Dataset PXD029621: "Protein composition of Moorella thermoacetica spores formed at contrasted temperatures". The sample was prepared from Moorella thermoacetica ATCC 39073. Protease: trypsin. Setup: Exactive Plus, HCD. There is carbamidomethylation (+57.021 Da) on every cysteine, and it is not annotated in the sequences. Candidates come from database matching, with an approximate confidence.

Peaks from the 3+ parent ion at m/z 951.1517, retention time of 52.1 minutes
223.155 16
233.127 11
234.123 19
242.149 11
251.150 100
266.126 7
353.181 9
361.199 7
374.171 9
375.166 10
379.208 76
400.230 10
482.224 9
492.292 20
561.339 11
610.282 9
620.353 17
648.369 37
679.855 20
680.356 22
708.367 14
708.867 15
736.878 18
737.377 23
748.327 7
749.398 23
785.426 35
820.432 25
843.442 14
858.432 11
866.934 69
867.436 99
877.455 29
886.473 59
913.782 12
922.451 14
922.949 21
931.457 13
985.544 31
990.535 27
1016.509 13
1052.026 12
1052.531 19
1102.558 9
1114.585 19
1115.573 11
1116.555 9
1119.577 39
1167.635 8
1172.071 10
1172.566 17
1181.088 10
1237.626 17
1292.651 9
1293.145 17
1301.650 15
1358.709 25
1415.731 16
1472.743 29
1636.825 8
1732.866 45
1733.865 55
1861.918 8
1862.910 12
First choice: LHQLQEAGIEPYGGPFEVTHSTTAIR (prob. 99%)
Chemical formula: C127H195N35O40
Explained intensity: 87%
Stretches of unproven order: L1-H2, P11-Y12, P15-F16, T22-R26
Annotated peaks: y5 561.339, y6 648.369, y7 785.426, y8 886.473, y9 985.544, y10 1114.585, y12 1358.709, y12 2+ 679.855, y13 1415.731, y13 2+ 708.367, y14 1472.743, y14 2+ 736.878, y16 1732.866, y16 2+ 866.934, y17 1861.918, y17 2+ 931.457, y19 2+ 1016.509, y20 2+ 1052.026, y21 2+ 1116.555, b2 251.150, b3 379.208, b4 492.292, b5 620.353, b6 749.398, b7 820.432, b8 877.455, b9 990.535, b10 1119.577, y16-NH3 2+ 858.432, y17-H2O 2+ 922.451, y17-NH3 2+ 922.949, y22-NH3 2+ 1172.071, y24-NH3 2+ 1292.651, b3-H2O 361.199, a2 223.155, internal QL 242.149, internal HQ 266.126, internal PFE 374.171, internal PYGG 375.166, y12 2+ iso1 680.356, y13 2+ iso1 708.867, y14 2+ iso1 737.377, y16 2+ iso1 867.436, y20 2+ iso1 1052.531, y22-NH3 2+ iso1 1172.566, y24-NH3 2+ iso1 1293.145, y16 iso1 1733.865, y17 iso1 1862.910